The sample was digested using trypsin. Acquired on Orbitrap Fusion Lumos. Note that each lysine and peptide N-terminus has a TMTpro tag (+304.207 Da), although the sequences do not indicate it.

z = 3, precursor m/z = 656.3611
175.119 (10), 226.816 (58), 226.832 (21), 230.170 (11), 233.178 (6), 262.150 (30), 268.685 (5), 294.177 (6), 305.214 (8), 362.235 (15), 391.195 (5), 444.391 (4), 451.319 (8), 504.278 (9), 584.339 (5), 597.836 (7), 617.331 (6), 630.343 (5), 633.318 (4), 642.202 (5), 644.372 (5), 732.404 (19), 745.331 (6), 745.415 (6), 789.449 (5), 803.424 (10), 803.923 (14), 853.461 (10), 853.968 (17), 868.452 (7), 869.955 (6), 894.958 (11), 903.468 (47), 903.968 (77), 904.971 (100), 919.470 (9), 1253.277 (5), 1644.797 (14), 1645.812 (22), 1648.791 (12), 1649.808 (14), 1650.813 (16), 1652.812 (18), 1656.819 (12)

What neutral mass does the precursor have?
From (m/z − 1.00728) × 3 we get 1966.061 Da.

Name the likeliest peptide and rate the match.
1. GPQGEEKEIESR - 0.99

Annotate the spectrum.
175.12 (y1), 262.15 (y2), 391.20 (y3), 504.28 (y4), 633.32 (y5), 597.84 (y7++), 803.42 (y11++), 362.24 (b1), 644.37 (b4), 732.40 (b8++), 853.46 (b10++), 305.21 (cleaved tag), 803.92 (y11++ iso1), 853.97 (b10++ iso1)